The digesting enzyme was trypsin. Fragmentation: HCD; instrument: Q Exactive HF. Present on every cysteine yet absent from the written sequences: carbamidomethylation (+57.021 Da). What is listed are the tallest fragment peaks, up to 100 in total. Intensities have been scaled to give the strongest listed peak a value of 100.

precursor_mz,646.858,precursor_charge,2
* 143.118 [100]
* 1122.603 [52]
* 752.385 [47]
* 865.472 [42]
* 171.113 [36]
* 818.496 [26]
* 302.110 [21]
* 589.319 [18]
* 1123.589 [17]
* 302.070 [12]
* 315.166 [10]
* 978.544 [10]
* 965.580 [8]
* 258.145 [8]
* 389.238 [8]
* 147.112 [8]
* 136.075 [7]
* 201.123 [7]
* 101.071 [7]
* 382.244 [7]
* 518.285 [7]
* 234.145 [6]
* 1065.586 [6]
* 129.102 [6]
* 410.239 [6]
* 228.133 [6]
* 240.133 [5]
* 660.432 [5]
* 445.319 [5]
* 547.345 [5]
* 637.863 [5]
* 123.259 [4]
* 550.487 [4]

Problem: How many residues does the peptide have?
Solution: The peptide is 12 residues long.

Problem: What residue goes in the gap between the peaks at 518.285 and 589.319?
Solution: With a residue mass of 71.037, alanine (A) matches the gap of 71.034.

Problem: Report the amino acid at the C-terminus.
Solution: That is lysine (K).

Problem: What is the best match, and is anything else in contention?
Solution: GIGSLLYAELEK - confident, 99%

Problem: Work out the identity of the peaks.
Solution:
ion	m/z
y1-H2O	129.10
imm(Y)	136.08
a2	143.12
y1	147.11
b2	171.11
internal-SL	201.12
b3	228.13
y2-H2O	258.15
b4	315.17
y3	389.24
b5-H2O	410.24
y4	518.29
y5	589.32
prec-H2O^2	637.86
y6	752.39
y7	865.47
y8	978.54
y9	1065.59
y10	1122.60

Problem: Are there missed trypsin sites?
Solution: No site was missed.

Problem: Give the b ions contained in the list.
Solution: b2, b3 and b4.

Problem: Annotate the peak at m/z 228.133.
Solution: The annotation at m/z 228.133 is b3, which stands for the first 3 residues (GIG), charge 1+.